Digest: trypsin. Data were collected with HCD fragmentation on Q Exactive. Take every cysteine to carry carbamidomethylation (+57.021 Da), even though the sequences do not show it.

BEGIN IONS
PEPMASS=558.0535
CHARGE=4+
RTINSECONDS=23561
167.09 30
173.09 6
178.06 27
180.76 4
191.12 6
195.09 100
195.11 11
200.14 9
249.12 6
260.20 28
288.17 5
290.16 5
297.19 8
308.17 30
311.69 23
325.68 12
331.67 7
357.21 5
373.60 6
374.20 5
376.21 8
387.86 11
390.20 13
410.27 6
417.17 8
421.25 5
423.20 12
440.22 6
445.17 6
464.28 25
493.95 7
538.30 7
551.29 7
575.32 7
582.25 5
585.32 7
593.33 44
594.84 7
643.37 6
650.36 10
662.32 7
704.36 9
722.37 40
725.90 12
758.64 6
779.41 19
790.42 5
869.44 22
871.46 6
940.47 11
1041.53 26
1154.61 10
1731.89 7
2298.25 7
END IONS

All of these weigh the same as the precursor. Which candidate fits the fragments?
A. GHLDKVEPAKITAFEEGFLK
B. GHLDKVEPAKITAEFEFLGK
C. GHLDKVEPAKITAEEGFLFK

A; GHLDKVEPAKITAFEEGFLK.

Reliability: 0.99
Labelled peaks:
y(2): 260.20
y(4): 464.28
y(5): 593.33
y(6): 722.37
y(7): 869.44
y(8): 940.47
y(9): 1041.53
y(10): 1154.61
y(13)++: 725.90
y(14)++: 790.42
b(2): 195.09
b(3): 308.17
b(4): 423.20
b(5): 551.29
b(6): 650.36
b(6)++: 325.68
b(7): 779.41
b(7)++: 390.20
b(10)++: 538.30
b(11)++: 594.84
y(5)-H2O: 575.32
y(5)-H2O++: 288.17
y(6)-H2O: 704.36
b(3)-H2O: 290.16
a(2): 167.09
internal TA: 173.09
internal AK: 200.14
internal PAK: 297.19
internal LDK: 357.21
internal PAKI: 410.27